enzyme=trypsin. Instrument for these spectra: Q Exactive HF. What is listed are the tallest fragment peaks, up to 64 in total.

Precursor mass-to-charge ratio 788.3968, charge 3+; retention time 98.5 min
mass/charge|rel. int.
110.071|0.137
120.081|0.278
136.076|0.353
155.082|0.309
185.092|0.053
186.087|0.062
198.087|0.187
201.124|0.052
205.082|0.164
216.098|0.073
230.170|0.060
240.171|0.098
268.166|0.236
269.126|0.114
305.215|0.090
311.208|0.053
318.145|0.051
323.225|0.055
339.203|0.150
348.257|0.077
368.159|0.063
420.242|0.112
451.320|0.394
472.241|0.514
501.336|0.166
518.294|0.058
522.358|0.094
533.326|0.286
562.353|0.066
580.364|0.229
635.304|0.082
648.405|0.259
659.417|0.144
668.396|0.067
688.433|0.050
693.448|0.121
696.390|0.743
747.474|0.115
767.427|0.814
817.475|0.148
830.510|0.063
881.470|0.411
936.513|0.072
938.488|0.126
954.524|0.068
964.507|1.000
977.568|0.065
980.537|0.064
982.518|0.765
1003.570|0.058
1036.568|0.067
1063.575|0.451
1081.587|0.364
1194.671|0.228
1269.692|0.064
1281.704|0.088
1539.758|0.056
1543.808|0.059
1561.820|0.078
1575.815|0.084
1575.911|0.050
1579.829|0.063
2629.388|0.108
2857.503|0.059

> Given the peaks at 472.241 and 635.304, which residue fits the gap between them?
Taking the difference yields 163.063, in agreement with tyrosine (Y), residue mass 163.063.

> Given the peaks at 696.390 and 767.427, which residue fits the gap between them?
The distance between the peaks is 71.037, which fits the residue mass of alanine (A), 71.037.

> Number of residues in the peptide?
It contains 20 residues.

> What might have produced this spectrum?
  [+304.2071]-DLYANTVLSGGTTMYPGIAD: 99%

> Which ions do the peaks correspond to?
205.082 -> y2, 472.241 -> y5, 635.304 -> y6, 420.242 -> b1, 533.326 -> b2, 696.390 -> b3, 767.427 -> b4, 881.470 -> b5, 982.518 -> b6, 1081.587 -> b7, 1194.671 -> b8, 1281.704 -> b9, 964.507 -> b6-18, 1063.575 -> b7-18, 1579.829 -> b13-18, 668.396 -> a3, 954.524 -> a6, 155.082 -> int. PG, 186.087 -> int. AN, 198.087 -> int. NT-18, 201.124 -> int. TV, 216.098 -> int. NT, 268.166 -> int. PGI, 318.145 -> int. YPG, 339.203 -> int. PGIA, 136.076 -> Y immonium, 305.215 -> intact tag

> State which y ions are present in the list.
y2, y5 and y6.

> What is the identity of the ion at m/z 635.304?
m/z 635.304 represents y6, namely the last 6 residues (YPGIAD), charge 1+.